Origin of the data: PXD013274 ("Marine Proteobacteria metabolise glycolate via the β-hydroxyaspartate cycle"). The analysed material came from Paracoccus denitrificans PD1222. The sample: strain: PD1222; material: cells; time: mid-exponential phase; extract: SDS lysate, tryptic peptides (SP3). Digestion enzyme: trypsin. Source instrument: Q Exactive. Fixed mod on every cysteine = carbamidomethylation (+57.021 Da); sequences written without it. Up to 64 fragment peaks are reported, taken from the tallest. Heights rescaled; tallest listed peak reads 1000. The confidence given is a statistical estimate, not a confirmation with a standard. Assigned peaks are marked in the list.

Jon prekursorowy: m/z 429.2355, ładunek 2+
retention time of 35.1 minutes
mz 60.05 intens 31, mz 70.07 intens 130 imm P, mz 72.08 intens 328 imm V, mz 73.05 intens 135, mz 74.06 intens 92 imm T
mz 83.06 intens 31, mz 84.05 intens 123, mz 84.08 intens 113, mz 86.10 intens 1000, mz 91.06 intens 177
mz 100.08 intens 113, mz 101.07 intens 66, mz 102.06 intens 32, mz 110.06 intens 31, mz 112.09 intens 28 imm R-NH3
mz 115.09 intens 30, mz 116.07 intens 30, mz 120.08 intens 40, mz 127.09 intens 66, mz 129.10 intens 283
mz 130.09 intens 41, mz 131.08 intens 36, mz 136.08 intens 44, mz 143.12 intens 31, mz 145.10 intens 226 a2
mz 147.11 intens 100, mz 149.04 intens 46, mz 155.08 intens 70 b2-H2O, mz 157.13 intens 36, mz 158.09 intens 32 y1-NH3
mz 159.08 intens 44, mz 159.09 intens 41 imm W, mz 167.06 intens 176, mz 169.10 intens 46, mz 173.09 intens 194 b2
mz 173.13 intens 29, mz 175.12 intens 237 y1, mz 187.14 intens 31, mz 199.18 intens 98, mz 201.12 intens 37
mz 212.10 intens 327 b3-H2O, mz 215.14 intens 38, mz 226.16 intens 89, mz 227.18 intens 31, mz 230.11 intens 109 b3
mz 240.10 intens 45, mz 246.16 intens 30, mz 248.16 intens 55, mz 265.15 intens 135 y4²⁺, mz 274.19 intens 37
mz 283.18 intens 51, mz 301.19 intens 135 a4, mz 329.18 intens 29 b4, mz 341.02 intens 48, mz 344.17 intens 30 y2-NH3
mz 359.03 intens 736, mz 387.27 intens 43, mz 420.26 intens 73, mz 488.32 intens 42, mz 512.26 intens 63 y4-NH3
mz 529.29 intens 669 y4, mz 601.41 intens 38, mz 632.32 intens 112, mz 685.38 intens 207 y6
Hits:
1. ATGVPAWR (confidence 98%)
Modified residues: none | Chemical formula: C39H60N12O10 | Share of listed intensity explained: 40% | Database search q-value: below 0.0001 | Organism: Paracoccus denitrificans | Measured neutral mass: 856.456 Da